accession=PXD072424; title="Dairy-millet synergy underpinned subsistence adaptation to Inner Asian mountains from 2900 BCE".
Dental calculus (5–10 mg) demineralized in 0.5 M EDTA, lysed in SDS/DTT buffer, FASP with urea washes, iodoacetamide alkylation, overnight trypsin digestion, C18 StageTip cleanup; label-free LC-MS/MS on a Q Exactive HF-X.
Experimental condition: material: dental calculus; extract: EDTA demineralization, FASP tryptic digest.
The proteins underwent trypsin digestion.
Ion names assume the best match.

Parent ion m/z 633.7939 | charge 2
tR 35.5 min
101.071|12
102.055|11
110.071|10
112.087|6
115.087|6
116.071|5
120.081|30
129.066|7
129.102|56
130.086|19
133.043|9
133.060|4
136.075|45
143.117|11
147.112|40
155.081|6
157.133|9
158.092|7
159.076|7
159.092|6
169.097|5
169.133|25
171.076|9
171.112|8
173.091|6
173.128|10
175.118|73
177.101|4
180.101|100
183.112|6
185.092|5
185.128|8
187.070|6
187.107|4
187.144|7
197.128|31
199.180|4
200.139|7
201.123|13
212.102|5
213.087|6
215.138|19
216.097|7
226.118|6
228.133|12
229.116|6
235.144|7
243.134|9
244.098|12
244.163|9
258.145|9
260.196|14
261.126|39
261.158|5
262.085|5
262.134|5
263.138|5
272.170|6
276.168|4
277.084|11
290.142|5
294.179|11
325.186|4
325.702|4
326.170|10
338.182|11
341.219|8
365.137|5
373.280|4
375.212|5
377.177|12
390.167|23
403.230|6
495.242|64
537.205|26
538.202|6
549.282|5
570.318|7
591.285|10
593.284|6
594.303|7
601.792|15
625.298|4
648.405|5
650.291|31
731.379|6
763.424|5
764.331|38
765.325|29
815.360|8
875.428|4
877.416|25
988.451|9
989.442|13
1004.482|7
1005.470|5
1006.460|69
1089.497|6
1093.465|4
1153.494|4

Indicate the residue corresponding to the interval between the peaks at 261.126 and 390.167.
They sit 129.041 apart, and that matches glutamine (Q) with deamidation (residue mass 129.043).

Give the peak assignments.
175.118 = y1 +R | 290.142 = y2 +N[Deamidated] | 377.177 = y3 +S | 537.205 = y4 +C[Carbamidomethyl] | 650.291 = y5 +L | 764.331 = y6 +N | 877.416 = y7 +L | 1006.460 = y8 +Q[Deamidated] | 1153.494 = y9 +M[Oxidation] | 261.126 = b2 +LM[Oxidation] | 390.167 = b3 +Q[Deamidated] | 158.092 = y1-NH3 | 988.451 = y8-H2O | 1089.497 = y9-CH4SO | 197.128 = b2-CH4SO | 326.170 = b3-CH4SO | 601.792 = precursor-CH4SO++ | 341.219 = internal-LNL | 112.087 = R-NH3 immonium | 133.043 = C(cam) immonium

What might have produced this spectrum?
LM[Oxidation]Q[Deamidated]LNLC[Carbamidomethyl]SN[Deamidated]R (99%)

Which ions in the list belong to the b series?
b2 and b3.